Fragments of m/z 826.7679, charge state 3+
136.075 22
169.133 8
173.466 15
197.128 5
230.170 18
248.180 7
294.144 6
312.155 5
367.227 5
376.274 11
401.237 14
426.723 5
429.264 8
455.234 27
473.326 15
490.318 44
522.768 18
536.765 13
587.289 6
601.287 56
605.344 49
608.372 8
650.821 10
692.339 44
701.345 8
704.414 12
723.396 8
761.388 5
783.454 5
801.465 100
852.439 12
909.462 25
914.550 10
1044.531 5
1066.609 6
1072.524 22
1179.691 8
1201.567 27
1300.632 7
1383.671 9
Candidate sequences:
1) (tmt)-HLQDEGYEVTYLPVN(deam)NK(tmt)	very high, 99%
Modifications: a TMT 6/10/11-plex tag on the N-terminus, deamidation on N15 and a TMT 6/10/11-plex tag on K17; Precursor error: -1.0 ppm; Explained intensity: 86%; Cleavages seen: 15 of 16; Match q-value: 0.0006; Taxon: Chaetomium thermophilum; Residues the ladder does not order: L2-Q3
Identified fragments: 136.075 imm(Y), 169.133 internal PV-CO, 197.128 internal PV, 230.170 cleaved tag, 312.155 internal PVN(deam), 367.227 b1+, 376.274 y1+, 401.237 y5++, 426.723 b5++, 455.234 b6++, 490.318 y2+, 536.765 b7++, 601.287 b8++, 605.344 y3+, 608.372 b3+, 650.821 b9++, 692.339 b10-H2O++, 701.345 b10++, 704.414 y4+, 723.396 b4+, 801.465 y5+, 852.439 b5+, 909.462 b6+, 914.550 y6+, 1044.531 a7+, 1072.524 b7+, 1201.567 b8+, 1300.632 b9+, 1383.671 b10-H2O+

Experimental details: This one is from Thermochaetoides thermophila. Sample details: strain: CGMCC 3.17990; material: mycelium; medium: CCM medium; time: 3 days growth; temperature: 30, 50 and 55 °C mixed in one TMT set; fraction: 8. The protease here was trypsin. The instrument was Q Exactive Plus, and the fragmentation method was HCD.